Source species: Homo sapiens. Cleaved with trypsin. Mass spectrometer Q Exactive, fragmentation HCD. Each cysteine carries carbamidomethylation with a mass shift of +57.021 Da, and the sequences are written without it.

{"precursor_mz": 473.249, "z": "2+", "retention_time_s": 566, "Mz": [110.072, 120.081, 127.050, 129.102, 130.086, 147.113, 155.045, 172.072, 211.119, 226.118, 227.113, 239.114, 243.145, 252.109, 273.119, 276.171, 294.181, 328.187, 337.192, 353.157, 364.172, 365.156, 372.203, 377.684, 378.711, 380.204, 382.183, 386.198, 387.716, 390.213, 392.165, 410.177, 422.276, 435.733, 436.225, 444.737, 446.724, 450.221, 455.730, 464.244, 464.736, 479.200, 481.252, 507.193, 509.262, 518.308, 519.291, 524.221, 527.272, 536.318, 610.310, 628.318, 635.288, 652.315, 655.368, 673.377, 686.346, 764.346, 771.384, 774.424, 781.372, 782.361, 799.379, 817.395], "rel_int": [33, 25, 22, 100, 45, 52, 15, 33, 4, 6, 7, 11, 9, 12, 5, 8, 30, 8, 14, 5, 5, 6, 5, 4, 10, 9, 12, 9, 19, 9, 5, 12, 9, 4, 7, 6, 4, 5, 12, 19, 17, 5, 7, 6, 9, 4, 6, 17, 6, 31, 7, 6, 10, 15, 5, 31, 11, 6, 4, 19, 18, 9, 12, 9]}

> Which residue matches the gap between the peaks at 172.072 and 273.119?
Measured gap 101.047 versus residue mass 101.048: a match to threonine (T).

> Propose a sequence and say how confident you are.
GNTHNKFK
Conf.: 99%

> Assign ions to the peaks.
110.072 imm(H), 120.081 imm(F), 129.102 y1-H2O, 130.086 y1-NH3, 147.113 y1, 155.045 b2-NH3, 172.072 b2, 211.119 int TH-CO, 239.114 int TH, 243.145 int NK, 252.109 int HN, 273.119 b3, 276.171 y2-H2O, 294.181 y2, 337.192 y5 2+, 353.157 int NTH, 378.711 y6-H2O 2+, 380.204 int HNK, 382.183 a4, 387.716 y6 2+, 390.213 int NKF, 392.165 b4-H2O, 410.177 b4, 422.276 y3, 435.733 y7-H2O 2+, 436.225 y7-NH3 2+, 444.737 y7 2+, 464.244 prec-H2O 2+, 464.736 prec-NH3 2+, 481.252 int THNK, 507.193 b5-NH3, 518.308 y4-H2O, 519.291 y4-NH3, 524.221 b5, 527.272 int HNKF, 536.318 y4, 635.288 b6-NH3, 652.315 b6, 673.377 y5, 771.384 a7, 774.424 y6, 781.372 b7-H2O, 782.361 b7-NH3, 799.379 b7

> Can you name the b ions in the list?
b2, b3, b4, b5, b6 and b7.